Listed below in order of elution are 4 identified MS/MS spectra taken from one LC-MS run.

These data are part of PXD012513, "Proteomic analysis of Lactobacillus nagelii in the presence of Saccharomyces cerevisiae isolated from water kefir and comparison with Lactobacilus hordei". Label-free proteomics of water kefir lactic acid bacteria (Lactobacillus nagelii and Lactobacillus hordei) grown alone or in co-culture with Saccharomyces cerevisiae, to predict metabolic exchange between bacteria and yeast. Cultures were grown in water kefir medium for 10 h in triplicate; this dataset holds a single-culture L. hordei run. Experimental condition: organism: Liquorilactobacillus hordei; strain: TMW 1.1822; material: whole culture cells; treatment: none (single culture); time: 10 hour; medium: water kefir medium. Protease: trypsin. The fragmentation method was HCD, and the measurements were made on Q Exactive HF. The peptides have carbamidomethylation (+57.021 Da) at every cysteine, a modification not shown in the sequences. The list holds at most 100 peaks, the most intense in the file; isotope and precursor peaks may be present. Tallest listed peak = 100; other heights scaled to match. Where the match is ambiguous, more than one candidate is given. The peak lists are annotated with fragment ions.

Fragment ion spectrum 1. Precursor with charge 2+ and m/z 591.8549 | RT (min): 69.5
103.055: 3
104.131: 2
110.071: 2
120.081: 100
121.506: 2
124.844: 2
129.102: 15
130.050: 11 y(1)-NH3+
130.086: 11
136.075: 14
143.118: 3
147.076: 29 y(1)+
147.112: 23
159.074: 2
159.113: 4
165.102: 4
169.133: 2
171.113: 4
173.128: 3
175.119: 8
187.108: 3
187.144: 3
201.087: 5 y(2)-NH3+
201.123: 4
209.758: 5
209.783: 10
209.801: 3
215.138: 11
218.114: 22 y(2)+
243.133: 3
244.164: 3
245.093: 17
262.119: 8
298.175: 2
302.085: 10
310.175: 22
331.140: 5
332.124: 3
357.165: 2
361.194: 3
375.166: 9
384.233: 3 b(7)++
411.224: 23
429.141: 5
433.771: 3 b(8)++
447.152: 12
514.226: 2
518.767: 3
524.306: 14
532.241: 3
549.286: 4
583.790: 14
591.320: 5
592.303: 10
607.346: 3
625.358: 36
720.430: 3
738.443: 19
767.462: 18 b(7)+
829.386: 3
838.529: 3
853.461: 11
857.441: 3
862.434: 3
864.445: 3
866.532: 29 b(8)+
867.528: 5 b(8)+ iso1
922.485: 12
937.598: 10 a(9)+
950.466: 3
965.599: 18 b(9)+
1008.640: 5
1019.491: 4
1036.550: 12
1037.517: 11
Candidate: VLRPAMVVVAQ
Match confidence: 90%
Close rivals: none
Modified residues: none
Error: -0.2 ppm
Bonds covered: 4 of 10
Observed mass: 1181.695 Da

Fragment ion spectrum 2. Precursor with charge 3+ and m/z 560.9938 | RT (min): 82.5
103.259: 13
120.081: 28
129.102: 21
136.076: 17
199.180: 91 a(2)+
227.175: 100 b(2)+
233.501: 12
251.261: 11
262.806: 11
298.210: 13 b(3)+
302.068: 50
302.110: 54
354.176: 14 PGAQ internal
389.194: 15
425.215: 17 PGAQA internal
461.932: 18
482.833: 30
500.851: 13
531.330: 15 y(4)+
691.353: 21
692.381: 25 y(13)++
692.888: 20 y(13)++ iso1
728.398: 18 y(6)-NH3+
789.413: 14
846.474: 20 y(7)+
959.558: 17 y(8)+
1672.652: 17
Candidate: LLAPGAQAITDVVKER
Match confidence: 90%
Close rivals: none
Modified residues: none
Error: +1.5 ppm
Bonds covered: 5 of 15
Protein's organism: Liquorilactobacillus hordei
Observed mass: 1679.960 Da

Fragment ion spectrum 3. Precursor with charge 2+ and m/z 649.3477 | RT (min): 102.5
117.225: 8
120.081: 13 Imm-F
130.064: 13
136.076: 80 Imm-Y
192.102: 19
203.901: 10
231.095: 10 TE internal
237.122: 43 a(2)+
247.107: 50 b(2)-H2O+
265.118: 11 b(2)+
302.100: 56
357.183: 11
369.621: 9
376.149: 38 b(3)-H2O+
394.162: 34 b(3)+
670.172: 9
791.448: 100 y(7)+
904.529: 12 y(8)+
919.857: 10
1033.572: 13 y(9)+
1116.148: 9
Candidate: YTELPVLFMGK
Match confidence: 90%
Close rivals: none
Modified residues: none
Error: +1.6 ppm
Bonds covered: 3 of 10
Protein's organism: Liquorilactobacillus hordei
Observed mass: 1296.681 Da

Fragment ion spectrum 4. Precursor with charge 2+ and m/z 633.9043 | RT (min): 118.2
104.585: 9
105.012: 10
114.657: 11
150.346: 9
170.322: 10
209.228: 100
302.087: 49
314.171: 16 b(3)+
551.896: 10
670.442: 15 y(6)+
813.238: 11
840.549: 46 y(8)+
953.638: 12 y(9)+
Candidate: VDVLGILPVLTK
Match confidence: 90%
Close rivals: none
Modified residues: none
Error: -1.4 ppm
Bonds covered: 3 of 11
Protein's organism: Liquorilactobacillus nagelii
Observed mass: 1265.794 Da